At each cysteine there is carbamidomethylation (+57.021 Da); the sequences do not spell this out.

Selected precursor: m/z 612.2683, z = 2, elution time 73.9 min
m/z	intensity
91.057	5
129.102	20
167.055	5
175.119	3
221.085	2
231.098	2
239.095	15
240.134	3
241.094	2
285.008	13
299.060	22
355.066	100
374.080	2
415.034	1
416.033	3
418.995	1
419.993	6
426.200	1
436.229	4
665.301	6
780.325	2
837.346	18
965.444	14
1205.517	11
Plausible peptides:
* EEKGDNDNFR [confident]
Elemental formula: C49H74N16O21 | Explained intensity: 19% | Protein's organism: Helicobacter pylori | Measured neutral mass: 1222.522 Da | Order not shown by the fragments: N6-D7, N8-F9
Labelled peaks:
91.057	5	?
129.102	20	?
167.055	5	?
175.119	3	y1
221.085	2	?
231.098	2	a2
239.095	15	?
240.134	3	?
241.094	2	?
285.008	13	?
299.060	22	?
355.066	100	?
374.080	2	?
415.034	1	?
416.033	3	?
418.995	1	?
419.993	6	?
426.200	1	b4-H2O
436.229	4	y3
665.301	6	y5
780.325	2	y6
837.346	18	y7
965.444	14	y8
1205.517	11	?

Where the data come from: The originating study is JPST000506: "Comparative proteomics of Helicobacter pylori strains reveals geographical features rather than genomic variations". The sample: organism: Helicobacter pylori. Proteolysis: trypsin.